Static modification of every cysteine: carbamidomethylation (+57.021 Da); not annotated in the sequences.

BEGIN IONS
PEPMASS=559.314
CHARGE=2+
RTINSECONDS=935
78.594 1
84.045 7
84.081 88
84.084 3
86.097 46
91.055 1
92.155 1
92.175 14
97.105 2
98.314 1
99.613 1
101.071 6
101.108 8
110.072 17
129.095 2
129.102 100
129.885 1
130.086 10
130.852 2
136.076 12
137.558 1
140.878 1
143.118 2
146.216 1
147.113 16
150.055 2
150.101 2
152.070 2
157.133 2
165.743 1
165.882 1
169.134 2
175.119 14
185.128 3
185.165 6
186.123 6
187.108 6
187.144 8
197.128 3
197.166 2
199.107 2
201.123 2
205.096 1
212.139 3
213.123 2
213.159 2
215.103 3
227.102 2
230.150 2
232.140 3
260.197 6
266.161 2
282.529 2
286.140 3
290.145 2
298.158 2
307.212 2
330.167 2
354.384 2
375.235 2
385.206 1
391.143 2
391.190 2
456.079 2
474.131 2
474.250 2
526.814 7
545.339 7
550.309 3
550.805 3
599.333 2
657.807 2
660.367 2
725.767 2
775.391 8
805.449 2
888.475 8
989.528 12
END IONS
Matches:
1. KTIDDAVISR, probability 99%
Mods: none
Calculated monoisotopic mass: 1116.6139 Da
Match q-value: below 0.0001
Protein match: Membrane protein (VSAL_I0101, B6EP60)
Order not shown by the fragments: A6-V7, I8-S9
Assigned peaks: y1+ = 175.12, y3+ = 375.24, y5+ = 545.34, y6+ = 660.37, y7+ = 775.39, y8+ = 888.48, y9+ = 989.53, b2+ = 230.15, b2-H2O+ = 212.14, b2-NH3+ = 213.12, a1+ = 101.11, p-H2O++ = 550.31, p-NH3++ = 550.81, int. DAV = 286.14, int. TID = 330.17, immonium K-NH3 = 84.08, immonium L/I = 86.10

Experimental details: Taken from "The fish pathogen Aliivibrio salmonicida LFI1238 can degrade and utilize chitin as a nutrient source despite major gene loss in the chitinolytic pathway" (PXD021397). The sample analysed here came from Aliivibrio salmonicida LFI1238. Sample details: strain: LFI1238; medium: minimal medium with 1% beta-chitin as sole carbon source; time: mid-exponential phase. The digestion used trypsin. Instrument used: Q Exactive. Fragmentation used: HCD.